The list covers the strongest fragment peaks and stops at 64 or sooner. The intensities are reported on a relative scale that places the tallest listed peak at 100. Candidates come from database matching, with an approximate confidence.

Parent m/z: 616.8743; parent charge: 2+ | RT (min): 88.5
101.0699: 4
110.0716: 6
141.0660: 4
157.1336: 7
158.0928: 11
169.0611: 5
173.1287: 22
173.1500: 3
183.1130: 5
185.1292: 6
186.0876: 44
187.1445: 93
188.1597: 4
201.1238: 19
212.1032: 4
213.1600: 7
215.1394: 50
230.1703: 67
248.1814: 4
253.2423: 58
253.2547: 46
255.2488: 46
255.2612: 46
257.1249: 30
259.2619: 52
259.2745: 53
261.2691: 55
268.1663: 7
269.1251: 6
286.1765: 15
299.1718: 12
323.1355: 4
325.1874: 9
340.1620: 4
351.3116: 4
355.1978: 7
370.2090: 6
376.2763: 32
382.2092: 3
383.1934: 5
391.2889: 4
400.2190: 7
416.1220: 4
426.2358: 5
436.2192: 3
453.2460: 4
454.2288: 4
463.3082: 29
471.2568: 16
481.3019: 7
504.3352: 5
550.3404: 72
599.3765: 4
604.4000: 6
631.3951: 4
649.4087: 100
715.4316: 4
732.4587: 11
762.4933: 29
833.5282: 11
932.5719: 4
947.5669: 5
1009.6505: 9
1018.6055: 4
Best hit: TLANAIVSSK(tmt)
Match probability: 99%
Competing matches: nothing close
Modified residues: a TMT 6/10/11-plex tag on K10
Calculated mass: 1231.7339 Da
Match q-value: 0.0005
Residues whose order the peaks leave open: T1-L2
What each peak is: 376.2763 -> y1; 463.3082 -> y2; 550.3404 -> y3; 649.4087 -> y4; 762.4933 -> y5; 833.5282 -> y6; 947.5669 -> y7; 1018.6055 -> y8; 215.1394 -> b2; 286.1765 -> b3; 400.2190 -> b4; 471.2568 -> b5; 631.3951 -> y4-18; 268.1663 -> b3-18; 382.2092 -> b4-18; 383.1934 -> b4-17; 453.2460 -> b5-18; 454.2288 -> b5-17; 187.1445 -> a2; 157.1336 -> int(LA-28); 158.0928 -> int(AN-28); 185.1292 -> int(LA); 186.0876 -> int(AN); 213.1600 -> int(IV); 257.1249 -> int(ANA); 299.1718 -> int(LAN); 370.2090 -> int(LANA); 230.1703 -> tag ion

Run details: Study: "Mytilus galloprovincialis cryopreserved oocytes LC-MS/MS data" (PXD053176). Material from Mytilus galloprovincialis was analysed. Sample details: material: oocytes; multiplexed conditions: seawater control, DMSO 1.5 M, ethylene glycol 1.5 M, each cryoprotectant with flash freezing or monitored slow freezing; fraction: 4. Digestion was done with trypsin. MS used: LTQ Orbitrap Elite.